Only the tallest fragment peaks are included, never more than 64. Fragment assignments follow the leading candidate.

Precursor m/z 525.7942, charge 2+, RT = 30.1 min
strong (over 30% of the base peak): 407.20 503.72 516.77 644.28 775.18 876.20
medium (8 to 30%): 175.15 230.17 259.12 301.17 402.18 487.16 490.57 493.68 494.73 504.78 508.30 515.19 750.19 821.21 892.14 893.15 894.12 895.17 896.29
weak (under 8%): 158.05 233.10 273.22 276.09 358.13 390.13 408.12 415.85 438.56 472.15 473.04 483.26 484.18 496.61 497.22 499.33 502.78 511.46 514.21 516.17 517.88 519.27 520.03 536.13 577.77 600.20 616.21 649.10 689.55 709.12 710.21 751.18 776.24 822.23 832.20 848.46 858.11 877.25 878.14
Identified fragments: 175.15 y1 +R; 276.09 y2 +T; 407.20 y3 +M; 536.13 y4 +E; 649.10 y5 +I; 750.19 y6 +T; 301.17 b1 +(+229.16)-A; 402.18 b2 +T; 515.19 b3 +I; 644.28 b4 +E; 775.18 b5 +M; 876.20 b6 +T; 158.05 y1-17; 259.12 y2-17; 390.13 y3-17; 497.22 b3-18; 273.22 a1; 487.16 a3; 516.77 parent-18^2; 408.12 y3 13C; 516.17 b3 13C; 751.18 y6 13C; 776.24 b5 13C; 877.25 b6 13C
Candidate: (+229.16)-ATIEMTR [0.99]
Mods: a TMT 6/10/11-plex tag on the N-terminus; Chemical formula: C41[13C]4H80N11[15N]O14S; Calculated mass: 1049.5742 Da; Precursor error: -0.4 ppm; Matched intensity: 56%; Bond coverage: 6 of 6; Observed mass: 1049.574 Da; Residues the ladder does not order: none

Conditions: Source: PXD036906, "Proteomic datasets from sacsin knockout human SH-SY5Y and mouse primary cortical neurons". The sample originates from Mus musculus. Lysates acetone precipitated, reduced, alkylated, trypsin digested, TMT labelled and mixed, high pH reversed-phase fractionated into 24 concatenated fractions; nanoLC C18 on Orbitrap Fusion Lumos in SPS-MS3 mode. Peptides were generated by digestion with trypsin. Method used for fragmentation: CID. Expect fragment mass errors of up to 0.5 m/z.